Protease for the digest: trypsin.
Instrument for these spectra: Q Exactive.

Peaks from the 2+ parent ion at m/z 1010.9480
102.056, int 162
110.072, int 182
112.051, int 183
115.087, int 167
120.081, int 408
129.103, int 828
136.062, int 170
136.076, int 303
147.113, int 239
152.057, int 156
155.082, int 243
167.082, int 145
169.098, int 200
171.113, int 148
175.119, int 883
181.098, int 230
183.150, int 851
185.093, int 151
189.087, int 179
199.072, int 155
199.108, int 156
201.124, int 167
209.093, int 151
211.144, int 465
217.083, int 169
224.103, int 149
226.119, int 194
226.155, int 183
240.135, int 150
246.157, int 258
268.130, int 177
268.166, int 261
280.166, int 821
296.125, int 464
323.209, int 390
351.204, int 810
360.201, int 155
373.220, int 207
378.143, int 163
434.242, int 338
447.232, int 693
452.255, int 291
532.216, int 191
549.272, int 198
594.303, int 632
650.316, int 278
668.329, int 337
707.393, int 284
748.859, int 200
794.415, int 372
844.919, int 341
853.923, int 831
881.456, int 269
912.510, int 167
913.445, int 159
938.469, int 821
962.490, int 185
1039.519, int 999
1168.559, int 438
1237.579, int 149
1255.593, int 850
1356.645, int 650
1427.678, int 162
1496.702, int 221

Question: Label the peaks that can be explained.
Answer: E immonium = 102.056; F immonium = 120.081; int(TP-CO) = 171.113; y(1) = 175.119; int(TP-H2O) = 181.098; int(PL-CO) = 183.150; a(2) = 189.087; b(2)-H2O = 199.072; int(TP) = 199.108; int(SL) = 201.124; int(PL) = 211.144; b(2) = 217.083; y(2) = 246.157; b(3)-H2O = 296.125; y(3) = 360.201; int(PLS[Phospho]) = 378.143; y(4) = 447.232; y(5) = 594.303; b(7)-H3PO4 = 668.329; y(6) = 707.393; y(15)-H3PO4²⁺ = 748.859; y(7) = 794.415; y(17)-H3PO4²⁺ = 853.923; y(8) = 881.456; y(9) = 938.469; y(10) = 1039.519; y(11) = 1168.559; y(12)-H2O = 1237.579; y(12) = 1255.593; y(13) = 1356.645; y(14) = 1427.678; y(15)-H3PO4 = 1496.702

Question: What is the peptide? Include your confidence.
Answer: DTPLS[Phospho]ATSETGSSLFSNAR, probability 98%